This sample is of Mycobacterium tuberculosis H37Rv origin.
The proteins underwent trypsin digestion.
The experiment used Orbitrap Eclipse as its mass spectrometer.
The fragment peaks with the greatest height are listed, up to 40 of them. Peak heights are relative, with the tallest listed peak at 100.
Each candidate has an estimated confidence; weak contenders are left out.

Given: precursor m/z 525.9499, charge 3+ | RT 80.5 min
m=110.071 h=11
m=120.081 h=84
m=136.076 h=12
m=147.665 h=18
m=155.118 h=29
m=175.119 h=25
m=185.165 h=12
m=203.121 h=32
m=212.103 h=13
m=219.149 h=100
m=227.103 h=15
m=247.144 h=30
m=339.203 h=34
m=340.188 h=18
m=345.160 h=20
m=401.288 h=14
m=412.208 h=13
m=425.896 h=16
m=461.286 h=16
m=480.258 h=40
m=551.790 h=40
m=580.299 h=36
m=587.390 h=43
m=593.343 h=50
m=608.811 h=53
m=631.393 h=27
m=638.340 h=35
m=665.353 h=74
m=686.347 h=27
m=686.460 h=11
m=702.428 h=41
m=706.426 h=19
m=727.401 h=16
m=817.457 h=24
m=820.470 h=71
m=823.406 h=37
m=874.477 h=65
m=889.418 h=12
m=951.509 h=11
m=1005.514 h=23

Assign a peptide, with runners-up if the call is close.
FVLGGPMGDAGLTGRK
Chance of being right: 0.99
Could also be: none found

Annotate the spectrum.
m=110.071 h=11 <?>
m=120.081 h=84 <imm(F)>
m=136.076 h=12 <?>
m=147.665 h=18 <?>
m=155.118 h=29 <?>
m=175.119 h=25 <?>
m=185.165 h=12 <?>
m=203.121 h=32 <?>
m=212.103 h=13 <int GGP>
m=219.149 h=100 <a2>
m=227.103 h=15 <?>
m=247.144 h=30 <b2>
m=339.203 h=34 <?>
m=340.188 h=18 <?>
m=345.160 h=20 <?>
m=401.288 h=14 <?>
m=412.208 h=13 <?>
m=425.896 h=16 <?>
m=461.286 h=16 <y4>
m=480.258 h=40 <?>
m=551.790 h=40 <y11²⁺>
m=580.299 h=36 <y12²⁺>
m=587.390 h=43 <?>
m=593.343 h=50 <?>
m=608.811 h=53 <y13²⁺>
m=631.393 h=27 <y6>
m=638.340 h=35 <?>
m=665.353 h=74 <y14²⁺>
m=686.347 h=27 <?>
m=686.460 h=11 <?>
m=702.428 h=41 <y7>
m=706.426 h=19 <?>
m=727.401 h=16 <?>
m=817.457 h=24 <y8>
m=820.470 h=71 <?>
m=823.406 h=37 <?>
m=874.477 h=65 <y9>
m=889.418 h=12 <?>
m=951.509 h=11 <?>
m=1005.514 h=23 <y10>
Likely interfering peptide: VMNLIAAYR, charge 2, m/z 525.79; its peaks: y1 (175.119), b3 (345.160), y4 (480.258), y5 (593.343), y6 (706.426), y7 (820.470), y8 (951.509)